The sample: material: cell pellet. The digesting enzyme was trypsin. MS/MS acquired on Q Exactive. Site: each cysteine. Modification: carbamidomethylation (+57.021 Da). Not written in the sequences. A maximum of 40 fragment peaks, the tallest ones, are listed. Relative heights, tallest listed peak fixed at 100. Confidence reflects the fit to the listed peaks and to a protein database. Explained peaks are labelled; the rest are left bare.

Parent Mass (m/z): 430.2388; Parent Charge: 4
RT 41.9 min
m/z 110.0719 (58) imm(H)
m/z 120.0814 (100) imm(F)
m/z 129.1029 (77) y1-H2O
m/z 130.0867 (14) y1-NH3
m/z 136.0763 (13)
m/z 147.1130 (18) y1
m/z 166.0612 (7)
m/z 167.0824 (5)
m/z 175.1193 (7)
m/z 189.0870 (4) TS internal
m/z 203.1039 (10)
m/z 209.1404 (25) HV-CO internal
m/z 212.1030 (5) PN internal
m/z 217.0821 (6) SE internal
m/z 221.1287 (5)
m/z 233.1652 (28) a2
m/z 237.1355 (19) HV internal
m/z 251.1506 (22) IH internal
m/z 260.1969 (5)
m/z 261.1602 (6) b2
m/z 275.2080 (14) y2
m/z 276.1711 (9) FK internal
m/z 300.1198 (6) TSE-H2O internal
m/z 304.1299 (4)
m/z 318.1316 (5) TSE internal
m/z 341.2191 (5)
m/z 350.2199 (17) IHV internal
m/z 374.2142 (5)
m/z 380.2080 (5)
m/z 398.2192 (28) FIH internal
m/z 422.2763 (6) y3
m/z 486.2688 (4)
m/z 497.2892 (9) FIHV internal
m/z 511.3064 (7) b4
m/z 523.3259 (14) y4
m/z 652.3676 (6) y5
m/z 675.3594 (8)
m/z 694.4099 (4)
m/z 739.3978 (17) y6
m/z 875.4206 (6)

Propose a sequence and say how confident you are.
{"LFIHVPNGTSETFKK": 0.99}

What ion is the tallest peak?
Identity of m/z 120.0814: imm(F) - the immonium ion of phenylalanine.

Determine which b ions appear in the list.
b2 and b4.

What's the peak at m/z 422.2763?
m/z 422.2763, ion y3, the last 3 residues (FKK), charge 1+.